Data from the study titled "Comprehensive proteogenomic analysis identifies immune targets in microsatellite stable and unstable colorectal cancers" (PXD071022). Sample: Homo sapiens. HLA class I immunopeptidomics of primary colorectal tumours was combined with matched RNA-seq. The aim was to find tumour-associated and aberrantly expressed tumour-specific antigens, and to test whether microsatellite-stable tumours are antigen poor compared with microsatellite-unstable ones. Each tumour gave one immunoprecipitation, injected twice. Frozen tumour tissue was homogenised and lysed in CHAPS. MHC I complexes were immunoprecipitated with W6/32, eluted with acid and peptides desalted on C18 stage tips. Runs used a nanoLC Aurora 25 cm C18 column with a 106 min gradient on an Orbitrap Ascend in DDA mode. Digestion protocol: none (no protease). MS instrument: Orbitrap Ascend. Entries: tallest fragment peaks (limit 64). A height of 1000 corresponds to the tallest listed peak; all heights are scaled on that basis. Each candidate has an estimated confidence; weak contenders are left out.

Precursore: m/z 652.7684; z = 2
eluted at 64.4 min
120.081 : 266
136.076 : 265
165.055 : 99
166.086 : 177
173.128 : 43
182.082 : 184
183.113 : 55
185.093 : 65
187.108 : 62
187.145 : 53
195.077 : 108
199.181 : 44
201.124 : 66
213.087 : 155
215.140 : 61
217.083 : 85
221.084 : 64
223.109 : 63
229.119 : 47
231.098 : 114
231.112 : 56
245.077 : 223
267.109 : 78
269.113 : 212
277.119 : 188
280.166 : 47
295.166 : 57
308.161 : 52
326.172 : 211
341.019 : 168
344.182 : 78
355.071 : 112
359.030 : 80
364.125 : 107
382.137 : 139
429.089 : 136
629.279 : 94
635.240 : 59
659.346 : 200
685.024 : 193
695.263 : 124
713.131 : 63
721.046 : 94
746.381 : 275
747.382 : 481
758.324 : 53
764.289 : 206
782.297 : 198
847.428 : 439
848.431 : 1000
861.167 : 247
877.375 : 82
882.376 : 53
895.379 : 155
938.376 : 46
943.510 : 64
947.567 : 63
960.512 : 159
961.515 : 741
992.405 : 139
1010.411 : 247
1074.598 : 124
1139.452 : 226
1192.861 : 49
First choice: EHDPSESIDEF [0.99]
Elemental formula: C55H77N13O24; Intensity explained: 25%; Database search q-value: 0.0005; Protein: Bcl-2-associated transcription factor 1 (BCLAF1, Q9NYF8); Residues: 192-202; Measured neutral mass: 1303.522 Da
Identified fragments:
120.081  immonium F
166.086  y1
267.109  b2
277.119  y2-H2O
364.125  b3-H2O
382.137  b3
629.279  int PSESID
695.263  b6
764.289  b7-H2O
782.297  b7
877.375  b8-H2O
895.379  b8
992.405  b9-H2O
1010.411  b9
1139.452  b10